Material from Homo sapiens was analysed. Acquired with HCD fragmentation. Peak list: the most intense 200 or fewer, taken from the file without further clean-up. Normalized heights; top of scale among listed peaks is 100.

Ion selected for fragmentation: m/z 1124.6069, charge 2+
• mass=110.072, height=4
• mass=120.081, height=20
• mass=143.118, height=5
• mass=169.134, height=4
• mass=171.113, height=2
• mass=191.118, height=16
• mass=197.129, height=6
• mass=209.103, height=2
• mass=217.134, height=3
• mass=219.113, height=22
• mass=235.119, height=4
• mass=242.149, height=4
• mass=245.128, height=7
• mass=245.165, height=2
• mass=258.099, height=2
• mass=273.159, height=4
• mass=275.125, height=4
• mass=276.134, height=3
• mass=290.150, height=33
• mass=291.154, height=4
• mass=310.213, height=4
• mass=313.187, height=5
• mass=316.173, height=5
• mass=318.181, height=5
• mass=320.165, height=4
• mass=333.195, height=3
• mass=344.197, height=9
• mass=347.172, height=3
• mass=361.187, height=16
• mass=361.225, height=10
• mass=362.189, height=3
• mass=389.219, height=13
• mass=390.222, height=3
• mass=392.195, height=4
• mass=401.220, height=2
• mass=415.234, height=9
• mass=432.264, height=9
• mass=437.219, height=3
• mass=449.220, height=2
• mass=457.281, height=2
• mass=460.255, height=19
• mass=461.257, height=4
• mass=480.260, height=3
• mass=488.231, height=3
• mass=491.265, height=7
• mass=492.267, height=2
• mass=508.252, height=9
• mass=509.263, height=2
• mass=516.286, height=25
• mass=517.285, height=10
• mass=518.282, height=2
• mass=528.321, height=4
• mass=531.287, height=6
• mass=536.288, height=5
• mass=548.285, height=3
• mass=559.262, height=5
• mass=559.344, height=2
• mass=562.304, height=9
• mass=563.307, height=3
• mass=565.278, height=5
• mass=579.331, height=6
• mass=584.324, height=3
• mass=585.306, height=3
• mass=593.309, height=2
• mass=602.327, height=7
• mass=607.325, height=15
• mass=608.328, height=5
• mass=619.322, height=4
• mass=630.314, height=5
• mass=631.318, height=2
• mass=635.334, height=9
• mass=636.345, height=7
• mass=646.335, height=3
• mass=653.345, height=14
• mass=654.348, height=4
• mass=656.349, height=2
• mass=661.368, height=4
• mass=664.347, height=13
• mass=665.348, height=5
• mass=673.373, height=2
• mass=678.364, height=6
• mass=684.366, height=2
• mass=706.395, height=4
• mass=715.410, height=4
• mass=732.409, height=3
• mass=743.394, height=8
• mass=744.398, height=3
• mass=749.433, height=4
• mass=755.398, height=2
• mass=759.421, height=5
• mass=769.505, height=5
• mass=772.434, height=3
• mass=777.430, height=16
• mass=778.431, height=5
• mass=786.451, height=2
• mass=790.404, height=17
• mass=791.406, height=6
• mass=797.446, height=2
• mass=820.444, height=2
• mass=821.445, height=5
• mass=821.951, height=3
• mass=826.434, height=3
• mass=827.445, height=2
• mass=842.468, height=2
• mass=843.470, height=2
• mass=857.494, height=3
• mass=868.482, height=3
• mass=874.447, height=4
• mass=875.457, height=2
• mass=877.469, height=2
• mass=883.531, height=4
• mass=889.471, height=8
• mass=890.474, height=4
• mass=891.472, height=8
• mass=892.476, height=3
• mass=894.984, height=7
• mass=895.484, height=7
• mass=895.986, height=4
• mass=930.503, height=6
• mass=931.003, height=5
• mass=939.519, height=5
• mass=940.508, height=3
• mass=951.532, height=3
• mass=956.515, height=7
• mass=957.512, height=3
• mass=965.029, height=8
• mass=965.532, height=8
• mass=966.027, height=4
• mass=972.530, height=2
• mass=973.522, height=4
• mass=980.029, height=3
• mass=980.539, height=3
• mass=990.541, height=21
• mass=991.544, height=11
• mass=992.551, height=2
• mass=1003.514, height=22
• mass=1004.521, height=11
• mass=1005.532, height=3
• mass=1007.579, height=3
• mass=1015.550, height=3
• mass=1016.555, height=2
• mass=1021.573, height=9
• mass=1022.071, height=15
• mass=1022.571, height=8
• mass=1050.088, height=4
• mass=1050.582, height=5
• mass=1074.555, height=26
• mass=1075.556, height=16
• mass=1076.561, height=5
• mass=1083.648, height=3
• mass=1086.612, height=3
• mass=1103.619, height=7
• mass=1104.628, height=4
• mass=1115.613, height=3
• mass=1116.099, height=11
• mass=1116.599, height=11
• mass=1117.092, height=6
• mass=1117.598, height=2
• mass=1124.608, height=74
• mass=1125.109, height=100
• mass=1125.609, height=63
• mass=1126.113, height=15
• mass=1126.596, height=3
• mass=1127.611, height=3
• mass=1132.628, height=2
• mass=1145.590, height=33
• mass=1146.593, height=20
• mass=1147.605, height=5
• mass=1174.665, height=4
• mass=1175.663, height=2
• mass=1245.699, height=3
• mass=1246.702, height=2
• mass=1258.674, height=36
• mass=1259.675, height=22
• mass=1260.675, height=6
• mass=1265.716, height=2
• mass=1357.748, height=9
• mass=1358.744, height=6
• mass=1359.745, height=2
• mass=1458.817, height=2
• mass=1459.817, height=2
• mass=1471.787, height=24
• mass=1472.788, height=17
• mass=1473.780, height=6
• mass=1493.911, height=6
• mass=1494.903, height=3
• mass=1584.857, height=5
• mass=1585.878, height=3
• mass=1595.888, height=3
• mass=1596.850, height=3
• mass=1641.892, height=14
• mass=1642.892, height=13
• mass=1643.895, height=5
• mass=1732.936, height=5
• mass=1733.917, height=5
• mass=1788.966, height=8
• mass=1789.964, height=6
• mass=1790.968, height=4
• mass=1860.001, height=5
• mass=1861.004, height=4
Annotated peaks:
- 320.17: y(3) +LGM
- 516.29: y(5) +PV
- 653.35: y(6) +H
- 790.40: y(7) +H
- 889.47: y(8) +V
- 1003.51: y(9) +N
- 1074.56: y(10) +A
- 1145.59: y(11) +A
- 1258.67: y(12) +L
- 1357.75: y(13) +V
- 1471.79: y(14) +N
- 1584.86: y(15) +I
- 1641.89: y(16) +G
- 821.45: y(16)^2
- 1788.97: y(17) +F
- 894.98: y(17)^2
- 1860.00: y(18) +A
- 930.50: y(18)^2
- 980.03: y(19)^2 +V
- 1015.55: y(20)^2 +A
- 219.11: b(2) +AF
- 290.15: b(3) +A
- 389.22: b(4) +V
- 460.26: b(5) +A
- 607.33: b(6) +F
- 664.35: b(7) +G
- 777.43: b(8) +I
- 891.47: b(9) +N
- 990.54: b(10) +V
- 1103.62: b(11) +L
- 1174.67: b(12) +A
- 1245.70: b(13) +A
- 1458.82: b(15) +NV
- 1732.94: b(17) +HH
- 965.03: b(19)^2 +PV
- 1021.57: b(20)^2 +L
- 1050.09: b(21)^2 +G
- 401.22: y(4)-18
- 646.34: b(7)-18
- 759.42: b(8)-18
- 874.45: b(9)-17
- 972.53: b(10)-18
- 973.52: b(10)-17
- 956.52: b(19)-17^2
- 191.12: a(2)
- 361.23: a(4)
- 432.26: a(5)
- 579.33: a(6)
- 749.43: a(8)
- 1115.61: parent-18^2
- 1116.10: parent-17^2
- 1124.61: parent^2
- 143.12: int. AV-28
- 169.13: int. PV-28
- 171.11: int. AV
- 197.13: int. PV
- 235.12: int. HP
- 242.15: int. AVA
- 275.13: int. HH
- 276.13: int. AFG
- 310.21: int. PVL
- 318.18: int. FAV
- 110.07: imm(H)
- 120.08: imm(F)
- 291.15: b(3) 13C
- 390.22: b(4) 13C
- 461.26: b(5) 13C
- 517.29: y(5) 13C
- 608.33: b(6) 13C
- 654.35: y(6) 13C
- 665.35: b(7) 13C
- 778.43: b(8) 13C
- 791.41: y(7) 13C
- 821.95: y(16)^2 13C
- 875.46: b(9)-17 13C
- 890.47: y(8) 13C
- 892.48: b(9) 13C
- 895.48: y(17)^2 13C
- 895.99: y(17)^2 13C2
- 931.00: y(18)^2 13C
- 965.53: b(19)^2 13C
- 966.03: b(19)^2 13C2
- 980.54: y(19)^2 13C
- 991.54: b(10) 13C
- 992.55: b(10) 13C2
- 1004.52: y(9) 13C
- 1005.53: y(9) 13C2
- 1022.07: b(20)^2 13C
- 1022.57: b(20)^2 13C2
- 1050.58: b(21)^2 13C
- 1075.56: y(10) 13C
- 1076.56: y(10) 13C2
- 1104.63: b(11) 13C
- 1116.60: parent-17^2 13C
- 1117.09: parent-17^2 13C2
- 1117.60: parent-17^2 13C3
- 1125.11: parent^2 13C
- 1125.61: parent^2 13C2
- 1126.11: parent^2 13C3
- 1146.59: y(11) 13C
- 1147.61: y(11) 13C2
- 1175.66: b(12) 13C
- 1246.70: b(13) 13C
- 1259.68: y(12) 13C
- 1260.68: y(12) 13C2
- 1358.74: y(13) 13C
- 1359.75: y(13) 13C2
- 1459.82: b(15) 13C
- 1472.79: y(14) 13C
- 1473.78: y(14) 13C2
- 1642.89: y(16) 13C
- 1643.90: y(16) 13C2
- 1789.96: y(17) 13C
- 1790.97: y(17) 13C2
- 1861.00: y(18) 13C
Likeliest peptide: AFAVAFGINVLAANVHHPVLGM
Certainty: 99%
Chemical formula: C105H162N28O25S
Explained intensity: 78%
Source protein: Biotinidase (BTD, P43251)
Location: 287-308
Species: Homo sapiens
Residues the ladder does not order: A1-F2, P18-V19